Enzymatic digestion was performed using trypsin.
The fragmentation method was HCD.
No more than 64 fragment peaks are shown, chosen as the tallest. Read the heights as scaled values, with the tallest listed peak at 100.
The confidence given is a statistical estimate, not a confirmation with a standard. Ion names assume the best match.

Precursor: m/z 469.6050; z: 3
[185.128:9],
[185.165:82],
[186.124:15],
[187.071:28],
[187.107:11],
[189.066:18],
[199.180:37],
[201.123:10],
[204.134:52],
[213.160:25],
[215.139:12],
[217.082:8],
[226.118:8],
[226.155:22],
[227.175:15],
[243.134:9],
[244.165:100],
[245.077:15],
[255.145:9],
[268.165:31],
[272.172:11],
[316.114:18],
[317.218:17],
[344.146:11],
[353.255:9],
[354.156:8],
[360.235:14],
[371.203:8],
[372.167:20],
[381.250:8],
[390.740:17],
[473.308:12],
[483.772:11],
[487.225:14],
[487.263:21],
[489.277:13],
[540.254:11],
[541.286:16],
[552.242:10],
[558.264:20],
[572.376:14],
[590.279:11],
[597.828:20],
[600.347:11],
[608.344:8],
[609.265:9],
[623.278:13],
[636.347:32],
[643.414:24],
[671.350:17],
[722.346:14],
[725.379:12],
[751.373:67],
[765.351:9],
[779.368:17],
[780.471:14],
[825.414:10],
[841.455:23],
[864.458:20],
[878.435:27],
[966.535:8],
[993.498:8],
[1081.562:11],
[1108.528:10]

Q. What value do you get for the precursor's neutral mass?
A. Using (m/z − 1.00728) × 3, the mass is 1405.793 Da.

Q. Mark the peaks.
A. y2 (204.134); y3 (317.218); y5 (473.308); y6 (572.376); y7 (643.414); y8 (780.471); y8^2 (390.740); y10 (966.535); y10^2 (483.772); y11 (1081.562); y11^2 (541.286); y12^2 (597.828); b2 (213.160); y2-H2O (186.124); y2-NH3 (187.107); b10-H2O^2 (487.263); a2 (185.165); internal IDD (344.146)

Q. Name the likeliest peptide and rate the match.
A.
1. IVIDDAHAVGVIGK [99%]
Apparently also in the isolation window: ILADEIDFEGKR [z=3] - b2 (227.175); y3 (360.235); y4 (489.277); y5 (636.347); y6 (751.373); y7 (864.458); y8 (993.498); y9 (1108.528)